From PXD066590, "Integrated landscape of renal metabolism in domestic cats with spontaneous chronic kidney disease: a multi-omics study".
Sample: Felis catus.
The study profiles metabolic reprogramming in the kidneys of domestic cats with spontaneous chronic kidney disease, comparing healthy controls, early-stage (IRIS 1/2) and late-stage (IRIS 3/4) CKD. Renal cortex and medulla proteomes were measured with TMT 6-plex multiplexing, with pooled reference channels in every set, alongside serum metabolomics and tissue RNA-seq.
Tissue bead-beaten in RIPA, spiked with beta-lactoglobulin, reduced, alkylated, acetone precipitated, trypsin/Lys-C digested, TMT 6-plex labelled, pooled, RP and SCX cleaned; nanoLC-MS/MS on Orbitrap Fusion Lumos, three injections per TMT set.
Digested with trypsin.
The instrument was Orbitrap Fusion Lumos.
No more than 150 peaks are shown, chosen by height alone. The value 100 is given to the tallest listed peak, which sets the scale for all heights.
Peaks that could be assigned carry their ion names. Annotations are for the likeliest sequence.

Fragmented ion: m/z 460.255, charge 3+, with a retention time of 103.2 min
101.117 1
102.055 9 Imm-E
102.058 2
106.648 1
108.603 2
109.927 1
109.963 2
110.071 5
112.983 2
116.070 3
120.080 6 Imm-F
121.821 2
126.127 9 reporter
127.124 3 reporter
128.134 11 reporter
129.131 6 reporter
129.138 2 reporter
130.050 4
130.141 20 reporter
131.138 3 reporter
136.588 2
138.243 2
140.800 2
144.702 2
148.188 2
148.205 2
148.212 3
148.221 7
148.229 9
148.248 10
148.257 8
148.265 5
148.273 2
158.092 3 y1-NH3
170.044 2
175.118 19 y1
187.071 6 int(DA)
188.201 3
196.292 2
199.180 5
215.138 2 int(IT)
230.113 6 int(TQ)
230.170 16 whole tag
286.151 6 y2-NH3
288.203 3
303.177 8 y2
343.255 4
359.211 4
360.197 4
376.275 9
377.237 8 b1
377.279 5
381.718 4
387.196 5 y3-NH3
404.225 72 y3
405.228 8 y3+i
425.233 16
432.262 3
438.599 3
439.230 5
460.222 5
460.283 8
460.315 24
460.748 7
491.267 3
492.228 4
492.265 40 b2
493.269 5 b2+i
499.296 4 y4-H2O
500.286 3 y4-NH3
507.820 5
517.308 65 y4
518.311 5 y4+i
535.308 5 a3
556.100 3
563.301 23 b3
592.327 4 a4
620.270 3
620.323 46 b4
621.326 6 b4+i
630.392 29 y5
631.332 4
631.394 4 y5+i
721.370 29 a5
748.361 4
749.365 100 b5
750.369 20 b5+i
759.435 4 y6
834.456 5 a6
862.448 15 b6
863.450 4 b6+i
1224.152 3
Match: (tmt)-FDAGELITQR (confident, 99%)
Mods: a TMT 6/10/11-plex tag on the N-terminus | Monoisotopic mass: 1377.7455 Da | Explained intensity: 74% | Backbone bonds with an ion: 9 of 9 | Precursor neutral mass: 1377.743 Da | Residues whose order the peaks leave open: none